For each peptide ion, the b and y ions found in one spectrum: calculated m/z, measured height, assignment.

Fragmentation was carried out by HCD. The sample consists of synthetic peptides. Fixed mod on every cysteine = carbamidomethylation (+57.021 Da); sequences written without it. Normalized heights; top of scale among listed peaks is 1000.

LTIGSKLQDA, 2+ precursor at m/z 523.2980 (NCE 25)
    205.082 | 160 [y2+]
    215.139 | 710 [b2+]
    333.140 | 30 [y3+]
    385.245 | 30 [b4+]
    416.232 | 340 [y8++]
    421.261 | 20 [b8++]
    446.225 | 20 [y4+]
    466.756 | 90 [y9++]
    478.774 | 90 [b9++]
    574.320 | 50 [y5+]
    600.372 | 20 [b6+]
    661.352 | 140 [y6+]
    713.456 | 40 [b7+]
    718.373 | 890 [y7+]
    831.457 | 1000 [y8+]
    841.514 | 150 [b8+]
    932.505 | 180 [y9+]
    956.541 | 20 [b9+]

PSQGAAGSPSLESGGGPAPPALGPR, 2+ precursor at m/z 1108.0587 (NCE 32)
    175.119 | 30 [y1+]
    185.092 | 80 [b2+]
    272.172 | 80 [y2+]
    313.151 | 270 [b3+]
    329.193 | 280 [y3+]
    370.172 | 180 [b4+]
    441.209 | 240 [b5+]
    442.277 | 110 [y4+]
    512.246 | 190 [b6+]
    569.268 | 60 [b7+]
    610.367 | 140 [y6+]
    656.300 | 220 [b8+]
    707.420 | 970 [y7+]
    753.353 | 20 [b9+]
    778.457 | 30 [y8+]
    780.412 | 100 [y17++]
    823.928 | 10 [y18++]
    840.385 | 30 [b10+]
    875.510 | 230 [y9+]
    932.531 | 160 [y10+]
    953.469 | 40 [b11+]
    989.553 | 130 [y11+]
    1016.016 | 20 [y23++]
    1046.574 | 270 [y12+]
    1082.511 | 50 [b12+]
    1133.606 | 480 [y13+]
    1169.543 | 20 [b13+]
    1262.649 | 290 [y14+]
    1340.608 | 20 [b16+]
    1375.733 | 120 [y15+]
    1462.765 | 80 [y16+]
    1508.698 | 60 [b18+]
    1559.818 | 1000 [y17+]
    1646.850 | 140 [y18+]
    1703.871 | 350 [y19+]
    1774.908 | 180 [y20+]
    1845.945 | 30 [y21+]
    1902.967 | 70 [y22+]

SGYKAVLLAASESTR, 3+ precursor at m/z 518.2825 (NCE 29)
    145.061 | 10 [b2+]
    175.119 | 80 [y1+]
    276.167 | 50 [y2+]
    290.140 | 110 [y5++]
    303.666 | 10 [b6++]
    308.124 | 10 [b3+]
    325.659 | 70 [y6++]
    360.208 | 100 [b7++]
    361.177 | 30 [y7++]
    363.199 | 400 [y3+]
    416.750 | 200 [b8++]
    417.719 | 20 [y8++]
    436.219 | 30 [b4+]
    452.269 | 180 [b9++]
    487.787 | 20 [b10++]
    492.241 | 370 [y4+]
    507.256 | 70 [b5+]
    531.303 | 20 [b11++]
    579.273 | 1000 [y5+]
    606.325 | 320 [b6+]
    650.310 | 750 [y6+]
    704.893 | 40 [y13++]
    719.409 | 790 [b7+]
    721.348 | 560 [y7+]
    832.493 | 360 [b8+]
    834.432 | 70 [y8+]
    903.530 | 130 [b9+]
    974.567 | 20 [b10+]

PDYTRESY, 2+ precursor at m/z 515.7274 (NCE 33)
    182.081 | 140 [y1+]
    213.087 | 250 [b2+]
    269.113 | 30 [y2+]
    376.150 | 30 [b3+]
    425.190 | 70 [b7++]
    554.257 | 50 [y4+]
    655.305 | 240 [y5+]
    762.342 | 30 [b6+]
    818.368 | 690 [y6+]
    849.374 | 50 [b7+]
    933.395 | 1000 [y7+]

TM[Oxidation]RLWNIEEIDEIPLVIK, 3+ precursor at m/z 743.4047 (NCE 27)
    147.113 | 146 [y1+]
    260.197 | 134 [y2+]
    359.265 | 61 [y3+]
    409.703 | 232 [b6++]
    466.245 | 244 [b7++]
    518.276 | 49 [b4+]
    530.766 | 329 [b8++]
    569.402 | 829 [y5+]
    595.287 | 610 [b9++]
    651.829 | 110 [b10++]
    682.486 | 244 [y6+]
    704.355 | 207 [b5+]
    709.343 | 171 [b11++]
    773.864 | 98 [b12++]
    811.529 | 305 [y7+]
    818.398 | 390 [b6+]
    926.556 | 1000 [y8+]
    931.482 | 268 [b7+]
    985.009 | 73 [b16++]
    1039.640 | 415 [y9+]
    1060.524 | 268 [b8+]
    1168.682 | 342 [y10+]
    1189.567 | 439 [b9+]
    1297.725 | 244 [y11+]
    1302.651 | 61 [b10+]
    1659.805 | 37 [b13+]

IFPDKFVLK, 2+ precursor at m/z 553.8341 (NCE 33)
    147.113 | 180 [y1+]
    260.197 | 80 [y2+]
    261.160 | 160 [b2+]
    359.265 | 60 [y3+]
    375.231 | 20 [y6++]
    423.758 | 840 [y7++]
    497.292 | 180 [y8++]
    506.334 | 80 [y4+]
    601.334 | 20 [b5+]
    634.429 | 170 [y5+]
    749.456 | 170 [y6+]
    846.508 | 1000 [y7+]
    993.577 | 50 [y8+]

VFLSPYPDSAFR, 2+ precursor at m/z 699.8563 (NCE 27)
    247.144 | 520 [b2+]
    346.672 | 20 [y6++]
    360.228 | 170 [b3+]
    428.203 | 40 [y7++]
    447.260 | 140 [b4+]
    476.730 | 230 [y8++]
    480.257 | 60 [y4+]
    520.246 | 150 [y9++]
    576.788 | 10 [y10++]
    692.336 | 270 [y6+]
    707.376 | 10 [b6+]
    855.400 | 60 [y7+]
    952.452 | 1000 [y8+]
    1039.484 | 430 [y9+]
    1152.568 | 240 [y10+]

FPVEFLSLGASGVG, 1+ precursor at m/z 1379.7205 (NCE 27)
    245.128 | 80 [b2+]
    344.197 | 140 [b3+]
    447.220 | 60 [y6+]
    473.239 | 880 [b4+]
    560.304 | 200 [y7+]
    620.308 | 470 [b5+]
    647.336 | 180 [y8+]
    733.392 | 950 [b6+]
    760.420 | 160 [y9+]
    820.424 | 540 [b7+]
    933.508 | 660 [b8+]
    990.529 | 330 [b9+]
    1061.567 | 530 [b10+]
    1148.599 | 340 [b11+]
    1205.620 | 250 [b12+]
    1304.688 | 1000 [b13+]

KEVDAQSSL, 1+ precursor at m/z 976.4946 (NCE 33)
    258.145 | 240 [b2+]
    357.213 | 590 [b3+]
    472.240 | 1000 [b4+]
    543.277 | 860 [b5+]
    671.336 | 780 [b6+]
    758.368 | 500 [b7+]

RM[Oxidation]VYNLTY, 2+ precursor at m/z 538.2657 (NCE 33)
    182.081 | 600 [y1+]
    283.129 | 350 [y2+]
    283.641 | 50 [b4++]
    304.144 | 20 [b2+]
    340.663 | 80 [b5++]
    397.205 | 60 [b6++]
    403.212 | 160 [b3+]
    447.729 | 90 [b7++]
    566.276 | 150 [b4+]
    680.318 | 1000 [b5+]
    793.403 | 580 [b6+]
    894.450 | 170 [b7+]

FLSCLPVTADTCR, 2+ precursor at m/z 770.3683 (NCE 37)
    175.119 | 80 [y1+]
    261.160 | 220 [b2+]
    335.150 | 30 [y2+]
    348.192 | 50 [b3+]
    436.197 | 280 [y3+]
    460.219 | 20 [y8++]
    508.222 | 20 [b4+]
    551.224 | 40 [y4+]
    622.261 | 50 [y5+]
    723.309 | 140 [y6+]
    822.377 | 60 [y7+]
    919.430 | 1000 [y8+]
    1032.514 | 120 [y9+]
    1192.545 | 50 [y10+]
    1279.577 | 140 [y11+]

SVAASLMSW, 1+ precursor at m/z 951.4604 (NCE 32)
    187.108 | 410 [b2+]
    205.097 | 300 [y1+]
    258.145 | 1000 [b3+]
    292.129 | 750 [y2+]
    329.182 | 500 [b4+]
    416.214 | 360 [b5+]
    423.170 | 130 [y3+]
    529.298 | 250 [b6+]
    536.254 | 30 [y4+]
    660.339 | 50 [b7+]
    747.371 | 20 [b8+]

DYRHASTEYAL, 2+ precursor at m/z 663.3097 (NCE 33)
    132.102 | 120 [y1+]
    203.139 | 160 [y2+]
    322.151 | 40 [b5++]
    365.667 | 110 [b6++]
    366.202 | 30 [y3+]
    416.191 | 110 [b7++]
    435.199 | 50 [b3+]
    480.712 | 1000 [b8++]
    562.244 | 400 [b9++]
    572.258 | 60 [b4+]
    597.762 | 120 [b10++]
    643.295 | 130 [b5+]
    730.327 | 130 [b6+]
    831.374 | 60 [b7+]
    960.417 | 550 [b8+]
    1047.522 | 10 [y9+]
    1123.480 | 110 [b9+]
    1194.517 | 50 [b10+]